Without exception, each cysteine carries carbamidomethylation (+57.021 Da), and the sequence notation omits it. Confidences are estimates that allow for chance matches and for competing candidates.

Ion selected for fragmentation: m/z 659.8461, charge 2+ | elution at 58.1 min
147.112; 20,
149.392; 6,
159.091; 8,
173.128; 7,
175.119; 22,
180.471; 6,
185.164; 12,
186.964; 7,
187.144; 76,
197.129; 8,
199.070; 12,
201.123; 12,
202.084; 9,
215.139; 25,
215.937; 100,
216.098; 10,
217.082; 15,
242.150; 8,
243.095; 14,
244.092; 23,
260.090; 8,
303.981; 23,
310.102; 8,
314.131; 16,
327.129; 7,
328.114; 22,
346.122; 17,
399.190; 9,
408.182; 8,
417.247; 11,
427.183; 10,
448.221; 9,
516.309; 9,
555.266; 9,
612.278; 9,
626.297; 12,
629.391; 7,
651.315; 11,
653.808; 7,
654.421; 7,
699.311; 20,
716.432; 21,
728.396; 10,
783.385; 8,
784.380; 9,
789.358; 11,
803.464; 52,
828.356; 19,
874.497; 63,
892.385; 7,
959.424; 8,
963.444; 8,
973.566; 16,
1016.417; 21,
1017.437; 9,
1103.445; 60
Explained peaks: y(1)+ (175.119), b(2)-H2O+ (199.070), b(2)+ (217.082), b(3)-H2O+ (328.114), b(3)+ (346.122), y(3)+ (417.247), b(4)-H2O+ (427.183), y(4)+ (516.309), y(5)+ (629.391), y(6)+ (716.432), y(7)+ (803.464), y(8)+ (874.497), y(9)+ (973.566)
Potential peptides:
#1 ESEVASSLVLER [0.99]
Mods: none
Formula: C55H95N15O22
Precursor mass error: +0.0 ppm
Matched intensity: 29%
Bond coverage: 9 of 11
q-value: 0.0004
Protein: Single-stranded DNA-binding protein, mitochondrial (SSBP1, Q32PB0)
Species: Bos taurus
Precursor neutral mass: 1317.678 Da
Termini: one end was not made by the enzyme
Order not fixed by the main ion series: E1-S2, L10-E11

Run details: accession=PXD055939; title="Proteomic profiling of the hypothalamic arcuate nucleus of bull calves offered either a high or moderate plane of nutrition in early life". Sample source (organism): Bos taurus. The sample: material: hypothalamic arcuate nucleus. Digestion was done with trypsin. Tandem mass spectra were obtained on Q Exactive HF by means of HCD fragmentation.